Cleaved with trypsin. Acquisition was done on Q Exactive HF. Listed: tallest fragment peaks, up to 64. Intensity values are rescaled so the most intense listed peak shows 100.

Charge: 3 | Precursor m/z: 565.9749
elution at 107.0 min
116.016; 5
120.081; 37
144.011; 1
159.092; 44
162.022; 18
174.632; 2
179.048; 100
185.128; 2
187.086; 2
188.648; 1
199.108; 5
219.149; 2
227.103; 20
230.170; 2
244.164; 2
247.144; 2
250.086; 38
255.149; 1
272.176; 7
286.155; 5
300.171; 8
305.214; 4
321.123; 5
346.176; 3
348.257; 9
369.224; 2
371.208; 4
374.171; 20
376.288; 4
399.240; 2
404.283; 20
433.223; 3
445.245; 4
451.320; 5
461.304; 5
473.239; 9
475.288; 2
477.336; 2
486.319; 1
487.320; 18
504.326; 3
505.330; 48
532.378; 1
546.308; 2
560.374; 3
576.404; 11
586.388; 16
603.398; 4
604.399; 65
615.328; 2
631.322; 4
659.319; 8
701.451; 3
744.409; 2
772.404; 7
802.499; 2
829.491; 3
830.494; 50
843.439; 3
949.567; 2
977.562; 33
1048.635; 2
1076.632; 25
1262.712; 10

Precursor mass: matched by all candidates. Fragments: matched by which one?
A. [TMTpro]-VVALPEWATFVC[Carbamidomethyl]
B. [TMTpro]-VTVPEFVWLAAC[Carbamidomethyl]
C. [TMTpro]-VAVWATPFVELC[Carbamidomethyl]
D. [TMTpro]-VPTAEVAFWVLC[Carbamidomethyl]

B, that is, [TMTpro]-VTVPEFVWLAAC[Carbamidomethyl]. Per candidate, the matched b and y ions number 2 for A, 11 for B, 2 for C and 2 for D.

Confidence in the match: very strong
Ion assignments: 120.081 F immonium, 159.092 W immonium, 179.048 y1+, 185.128 internal LA, 199.108 internal PE-CO, 219.149 internal FV-CO, 227.103 internal PE, 247.144 internal FV, 250.086 y2+, 272.176 internal WL-CO, 286.155 internal VW, 300.171 internal WL, 305.214 cleaved tag, 321.123 y3+, 371.208 internal WLA, 374.171 internal PEF, 376.288 a1+, 399.240 internal VWL, 404.283 b1+, 433.223 internal FVW, 473.239 internal VPEF, 477.336 a2+, 487.320 b2-H2O+, 505.330 b2+, 546.308 internal FVWL, 576.404 a3+, 586.388 b3-H2O+, 604.399 b3+, 659.319 internal PEFVW, 701.451 b4+, 772.404 internal PEFVWL, 802.499 a5+, 830.494 b5+, 949.567 a6+, 977.562 b6+, 1048.635 a7+, 1076.632 b7+, 1262.712 b8+